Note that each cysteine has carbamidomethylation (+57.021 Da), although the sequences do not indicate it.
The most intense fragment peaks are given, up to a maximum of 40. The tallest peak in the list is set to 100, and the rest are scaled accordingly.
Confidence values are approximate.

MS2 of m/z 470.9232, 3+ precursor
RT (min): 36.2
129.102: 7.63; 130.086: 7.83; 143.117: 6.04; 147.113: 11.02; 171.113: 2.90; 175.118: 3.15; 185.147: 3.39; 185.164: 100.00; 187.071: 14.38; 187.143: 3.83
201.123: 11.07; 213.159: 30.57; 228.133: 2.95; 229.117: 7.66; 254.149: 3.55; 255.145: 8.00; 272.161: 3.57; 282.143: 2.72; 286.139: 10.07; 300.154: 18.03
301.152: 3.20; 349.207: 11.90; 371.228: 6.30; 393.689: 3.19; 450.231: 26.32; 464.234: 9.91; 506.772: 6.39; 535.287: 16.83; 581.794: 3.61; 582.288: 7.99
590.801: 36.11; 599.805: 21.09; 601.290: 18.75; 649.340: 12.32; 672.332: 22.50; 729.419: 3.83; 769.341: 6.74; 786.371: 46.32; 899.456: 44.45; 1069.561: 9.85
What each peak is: 185.164 = a2+, 786.371 = y7+, 899.456 = y8+, 590.801 = y11-H2O++, 213.159 = b2+, 450.231 = y8++, 672.332 = y6+, 599.805 = y11++, 601.290 = y5+, 300.154 = int. EGI, 535.287 = y10++, 187.071 = int. EG, 649.340 = y12++, 349.207 = y3+, 201.123 = int. VE-CO, 147.113 = y1+, 286.139 = int. VEG, 464.234 = y4+, 1069.561 = y10+, 130.086 = y1-NH3+, 229.117 = int. VE, 129.102 = y1-H2O+, 769.341 = y7-NH3+, 506.772 = y9++, 143.117 = int. GI-CO, 301.152 = y5++, 393.689 = y7++, 228.133 = int. LN, 171.113 = int. GI, 282.143 = int. EGI-H2O
Putative peptide: IVEGILNAHDTTK
Reliability: 99%
Alternative assignments: none
Modifications: none
Elemental formula: C61H103N17O21
Calculated monoisotopic mass: 1409.7514 Da
Error: -2.6 ppm
Matched intensity: 92%
Protein: Ubiquitin carboxyl-terminal hydrolase 32 (USP32, Q8NFA0)
Protein positions: 318-330
Organism: Homo sapiens
Order not fixed by the main ion series: none

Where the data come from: Organism: Homo sapiens. Dissociation method: HCD.